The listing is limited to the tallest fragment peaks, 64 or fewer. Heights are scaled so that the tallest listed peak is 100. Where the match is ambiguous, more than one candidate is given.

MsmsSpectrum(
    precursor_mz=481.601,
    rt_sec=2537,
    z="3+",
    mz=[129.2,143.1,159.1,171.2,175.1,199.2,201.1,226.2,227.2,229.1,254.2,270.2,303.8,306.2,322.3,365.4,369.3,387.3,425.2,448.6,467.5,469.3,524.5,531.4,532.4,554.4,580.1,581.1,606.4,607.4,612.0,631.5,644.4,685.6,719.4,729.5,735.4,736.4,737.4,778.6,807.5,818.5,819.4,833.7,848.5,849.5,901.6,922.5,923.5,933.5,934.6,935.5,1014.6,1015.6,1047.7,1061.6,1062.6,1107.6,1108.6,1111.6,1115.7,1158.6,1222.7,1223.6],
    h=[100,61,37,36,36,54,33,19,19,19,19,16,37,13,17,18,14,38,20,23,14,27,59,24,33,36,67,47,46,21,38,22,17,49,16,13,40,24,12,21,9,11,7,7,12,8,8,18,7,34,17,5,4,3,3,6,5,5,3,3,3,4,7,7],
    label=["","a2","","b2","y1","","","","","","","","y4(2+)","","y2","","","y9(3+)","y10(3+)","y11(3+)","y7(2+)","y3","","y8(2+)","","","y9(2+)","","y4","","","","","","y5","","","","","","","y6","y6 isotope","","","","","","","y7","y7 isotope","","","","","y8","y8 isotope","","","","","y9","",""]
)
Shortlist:
#1 VANPKDVIHFFR | 0.99
Intensity explained: 38% | From protein: Double-strand break repair protein MRE11 (Mre11, Q61216) | Location: 389-400 | Species: Mus musculus | Measured neutral mass: 1441.781 Da

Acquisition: Sample: Mus musculus. Enzymatic digestion was performed using trypsin. Note that the data were acquired on Orbitrap Fusion with HCD fragmentation. MS2 resolution: low (0.5 m/z tolerance).